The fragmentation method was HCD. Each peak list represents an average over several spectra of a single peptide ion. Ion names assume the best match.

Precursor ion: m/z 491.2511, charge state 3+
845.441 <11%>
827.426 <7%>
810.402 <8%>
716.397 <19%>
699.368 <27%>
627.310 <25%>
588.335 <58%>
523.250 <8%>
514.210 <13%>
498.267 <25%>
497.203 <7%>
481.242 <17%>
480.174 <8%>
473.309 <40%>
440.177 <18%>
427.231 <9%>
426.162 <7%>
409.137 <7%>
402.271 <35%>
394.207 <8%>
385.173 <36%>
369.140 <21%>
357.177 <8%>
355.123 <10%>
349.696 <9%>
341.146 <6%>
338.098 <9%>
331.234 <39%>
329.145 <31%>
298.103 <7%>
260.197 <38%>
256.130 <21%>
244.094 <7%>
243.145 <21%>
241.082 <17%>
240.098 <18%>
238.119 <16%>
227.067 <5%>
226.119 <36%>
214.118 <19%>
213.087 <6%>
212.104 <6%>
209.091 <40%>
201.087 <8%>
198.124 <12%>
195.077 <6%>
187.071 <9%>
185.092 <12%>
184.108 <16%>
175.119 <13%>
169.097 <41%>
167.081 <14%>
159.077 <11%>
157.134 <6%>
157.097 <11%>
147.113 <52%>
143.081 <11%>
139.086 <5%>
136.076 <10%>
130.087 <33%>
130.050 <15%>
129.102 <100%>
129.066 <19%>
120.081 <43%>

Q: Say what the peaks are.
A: 129.102 (y1-H2O), 130.087 (y1-NH3), 143.081 (int. AA), 147.113 (y1), 157.097 (int. PS-CO), 159.077 (int. SA), 167.081 (int. PS-H2O), 185.092 (int. PS), 187.071 (int. DA), 201.087 (int. AE), 214.118 (b4^2+), 226.119 (b2-NH3), 238.119 (int. PSA-H2O), 243.145 (b2), 244.094 (int. QD), 256.130 (int. PSA), 260.197 (y2), 329.145 (int. DAAA), 331.234 (y3), 349.696 (y7-H2O^2+), 385.173 (int. PSAE), 402.271 (y4), 427.231 (b4), 473.309 (y5), 481.242 (b5-NH3), 498.267 (b5), 514.210 (int. PSAEE), 588.335 (y6), 627.310 (b6), 699.368 (y7-NH3), 716.397 (y7), 827.426 (y8-H2O), 845.441 (y8)

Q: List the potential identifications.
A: NKPSAEEQDAAALK (secure)